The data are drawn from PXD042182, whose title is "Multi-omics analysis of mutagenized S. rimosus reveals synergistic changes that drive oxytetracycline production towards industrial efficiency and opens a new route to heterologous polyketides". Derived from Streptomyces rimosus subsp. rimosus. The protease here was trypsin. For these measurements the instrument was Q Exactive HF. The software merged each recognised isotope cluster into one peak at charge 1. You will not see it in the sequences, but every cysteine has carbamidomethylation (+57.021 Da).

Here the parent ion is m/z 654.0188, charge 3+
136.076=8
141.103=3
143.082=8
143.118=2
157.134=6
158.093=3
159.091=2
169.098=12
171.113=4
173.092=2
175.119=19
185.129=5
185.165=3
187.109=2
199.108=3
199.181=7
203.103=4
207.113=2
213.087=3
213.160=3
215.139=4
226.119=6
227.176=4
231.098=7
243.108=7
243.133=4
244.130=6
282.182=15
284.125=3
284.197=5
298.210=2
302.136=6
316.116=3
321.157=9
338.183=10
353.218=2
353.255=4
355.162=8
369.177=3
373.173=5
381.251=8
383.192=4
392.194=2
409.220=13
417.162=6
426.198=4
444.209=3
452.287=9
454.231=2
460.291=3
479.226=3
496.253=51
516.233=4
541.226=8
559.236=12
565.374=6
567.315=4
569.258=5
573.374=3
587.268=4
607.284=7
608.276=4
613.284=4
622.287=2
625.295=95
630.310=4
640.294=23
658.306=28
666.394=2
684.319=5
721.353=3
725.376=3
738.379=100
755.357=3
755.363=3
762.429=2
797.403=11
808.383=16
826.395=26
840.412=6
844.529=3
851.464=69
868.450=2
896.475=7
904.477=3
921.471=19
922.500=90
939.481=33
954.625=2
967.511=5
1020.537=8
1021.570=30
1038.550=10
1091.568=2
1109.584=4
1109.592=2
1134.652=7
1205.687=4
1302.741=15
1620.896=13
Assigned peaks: y1 +R 175.12, y2 +Y 338.18, y3 +A 409.22, y4 +S 496.25, y5 +E 625.30, y6 +I 738.38, y7 +L 851.46, y8 +A 922.50, y9 +V 1021.57, y10 +L 1134.65, y11 +A 1205.69, y12 +P 1302.74, b2 +AA 143.08, b3 +T 244.13, b4 +E 373.17, b5 +A 444.21, b6 +D 559.24, b7 +V 658.31, b8 +P 755.36, b9 +A 826.40, b10 +L 939.48, b11 +V 1038.55, b12 +A 1109.58, y1-17 158.09, y2-17 321.16, y3-17 392.19, y4-17 479.23, y5-18 607.28, y6-17 721.35, b3-18 226.12, b4-18 355.16, b5-18 426.20, b6-18 541.23, b7-18 640.29, b9-18 808.38, b10-18 921.47, b11-18 1020.54, b12-18 1091.57, a7 630.31, PA-28 internal 141.10, VA-28 internal 143.12, AL-28 internal 157.13, PA internal 169.10, VA internal 171.11, AT internal 173.09, AL internal 185.13, LV-28 internal 185.17, LI-28 internal 199.18, TE-28 internal 203.10, TE-18 internal 213.09, LV internal 213.16, IE-28 internal 215.14, LI internal 227.18, TE internal 231.10, IE internal 243.13, PAL internal 282.18, ATE-18 internal 284.13, ALV internal 284.20, ALI internal 298.21, ATE internal 302.14, EAD internal 316.12, VPAL internal 381.25, ADVP internal 383.19, TEAD internal 417.16, PALVA internal 452.29, PALVAL internal 565.37, imm Y 136.08
Best candidate: AATEADVPALVALIESAYR
Confidence: almost certain
Modified residues: none | Formula: C87H142N22O29 | Calculated mass: 1959.0313 Da | Precursor error: +1.7 ppm | Matched intensity: 88% | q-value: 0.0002 | Neutral mass: 1959.035 Da